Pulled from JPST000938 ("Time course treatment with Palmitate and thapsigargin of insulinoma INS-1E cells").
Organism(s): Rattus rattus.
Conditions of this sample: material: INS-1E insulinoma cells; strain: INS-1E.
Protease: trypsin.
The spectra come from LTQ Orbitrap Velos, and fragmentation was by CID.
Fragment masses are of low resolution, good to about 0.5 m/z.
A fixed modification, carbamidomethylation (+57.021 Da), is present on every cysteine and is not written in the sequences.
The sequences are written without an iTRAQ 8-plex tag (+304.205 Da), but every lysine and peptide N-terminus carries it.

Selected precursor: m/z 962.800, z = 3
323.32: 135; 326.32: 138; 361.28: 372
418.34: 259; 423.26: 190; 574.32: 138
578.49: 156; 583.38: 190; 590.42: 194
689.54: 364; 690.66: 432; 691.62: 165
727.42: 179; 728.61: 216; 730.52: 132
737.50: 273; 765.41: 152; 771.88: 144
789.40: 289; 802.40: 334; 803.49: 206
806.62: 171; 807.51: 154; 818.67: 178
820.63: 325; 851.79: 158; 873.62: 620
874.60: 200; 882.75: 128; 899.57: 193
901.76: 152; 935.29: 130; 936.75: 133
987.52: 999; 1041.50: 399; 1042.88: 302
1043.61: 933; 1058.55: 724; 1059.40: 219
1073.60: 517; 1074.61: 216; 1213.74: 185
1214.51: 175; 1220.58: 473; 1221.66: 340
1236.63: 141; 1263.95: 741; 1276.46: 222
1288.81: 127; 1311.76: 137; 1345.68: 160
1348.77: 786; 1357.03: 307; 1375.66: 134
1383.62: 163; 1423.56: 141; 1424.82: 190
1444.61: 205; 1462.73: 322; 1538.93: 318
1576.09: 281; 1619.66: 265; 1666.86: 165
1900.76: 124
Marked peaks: 361.28 (y3); 574.32 (y5); 689.54 (y6); 802.40 (y7); 873.62 (y8); 987.52 (y9); 1058.55 (y10); 1311.76 (y13); 1424.82 (y14); 1538.93 (y15); 1666.86 (y16); 418.34 (b1); 1073.60 (b6); 1220.58 (b7); 1348.77 (b8); 1462.73 (b9); 1576.09 (b10); 1042.88 (b16++); 1263.95 (b20++); 1357.03 (b22++); 803.49 (y7 iso1); 874.60 (y8 iso1); 1059.40 (y10 iso1); 1074.61 (b6 iso1); 1221.66 (b7 iso1)
Rank 1: IYDDDFFQNLD(-18.01)GVANALDNVDAR
Probability correct: 0.85
Runners-up: none close
Calculated monoisotopic mass: 2885.3775 Da
Bond coverage: 14 of 22
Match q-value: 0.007
From protein: Ubiquitin-like modifier-activating enzyme 1 (Uba1, Q5U300)
Residues: 559-581
Neutral mass: 2885.378 Da